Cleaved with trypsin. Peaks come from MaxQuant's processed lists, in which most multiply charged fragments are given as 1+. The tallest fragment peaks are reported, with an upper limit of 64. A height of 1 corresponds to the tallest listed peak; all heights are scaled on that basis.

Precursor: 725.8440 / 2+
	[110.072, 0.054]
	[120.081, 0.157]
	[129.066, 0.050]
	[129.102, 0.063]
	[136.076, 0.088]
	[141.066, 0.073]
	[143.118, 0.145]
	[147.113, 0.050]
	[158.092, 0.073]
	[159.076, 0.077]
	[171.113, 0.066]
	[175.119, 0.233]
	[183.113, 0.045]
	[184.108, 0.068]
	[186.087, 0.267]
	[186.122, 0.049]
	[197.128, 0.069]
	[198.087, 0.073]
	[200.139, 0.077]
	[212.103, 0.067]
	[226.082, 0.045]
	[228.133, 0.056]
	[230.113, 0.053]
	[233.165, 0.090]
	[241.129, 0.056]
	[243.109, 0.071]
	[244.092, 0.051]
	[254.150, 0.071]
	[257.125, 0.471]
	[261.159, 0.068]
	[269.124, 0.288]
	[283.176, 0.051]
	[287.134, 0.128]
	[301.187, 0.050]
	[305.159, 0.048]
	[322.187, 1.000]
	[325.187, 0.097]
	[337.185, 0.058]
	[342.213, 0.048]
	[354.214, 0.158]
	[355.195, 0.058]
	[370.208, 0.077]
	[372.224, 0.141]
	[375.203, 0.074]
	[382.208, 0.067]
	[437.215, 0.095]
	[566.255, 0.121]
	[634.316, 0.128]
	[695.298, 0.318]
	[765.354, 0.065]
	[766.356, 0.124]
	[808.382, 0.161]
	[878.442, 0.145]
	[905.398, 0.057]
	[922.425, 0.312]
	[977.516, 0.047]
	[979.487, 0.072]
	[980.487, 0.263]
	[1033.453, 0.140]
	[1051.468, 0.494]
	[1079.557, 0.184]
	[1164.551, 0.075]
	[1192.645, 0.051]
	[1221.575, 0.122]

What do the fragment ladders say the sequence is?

The neutral mass calculated from the precursor m/z 725.8440 and charge 2+ is 1449.673 Da.

y series, reading in from the C-terminus, initial value water plus a proton (19.018):
y1 175.119: +156.101 = R
y2 322.187: +147.068 = F
y3 437.215: +115.028 = D
y4 566.255: +129.040 = E
y5 695.298: +129.043 = E
y6 808.382: +113.084 = L/I
y7 922.425: +114.043 = N
y8 1051.468: +129.043 = E
y9 1164.551: +113.083 = L/I
y10 1221.575: +57.024 = G
What remains between the final y ion and the whole peptide (MH+)? 229.11 = a gap, perhaps Q + T

b series | from N-terminus | start H+ (1.007):
b? 129.066: +128.059 = a gap, perhaps Q, or A + G
b? 230.113: +101.047 = T
b? 287.134: +57.021 = G

From these steps alone: [128.059 Da]TGLENLEEDFR. Each L may be isoleucine.

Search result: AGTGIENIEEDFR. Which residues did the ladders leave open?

AG weighs 128.059, for the gap of 128.059.
The whole peptide comes to 1449.674 Da, against 1449.673 measured.

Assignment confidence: 99%
Annotated peaks: [(322.19, "y2"), (1051.47, "y8"), (695.30, "y5"), (922.43, "y7"), (269.12, "b4-H2O"), (175.12, "y1"), (808.38, "y6"), (120.08, "imm. F"), (143.12, "int(GI-CO)"), (1033.45, "y8-H2O"), (287.13, "b4"), (1221.58, "y10"), (566.26, "y4"), (437.22, "y3"), (200.14, "int(NI-CO)"), (159.08, "int(GT)"), (1164.55, "y9"), (158.09, "y1-NH3"), (141.07, "int(GT-H2O)"), (212.10, "b3-H2O"), (382.21, "b5-H2O"), (171.11, "int(GI)"), (905.40, "y7-NH3"), (228.13, "int(NI)"), (230.11, "b3"), (244.09, "int(EN)"), (129.07, "b2"), (305.16, "y2-NH3"), (226.08, "int(EN-H2O)")]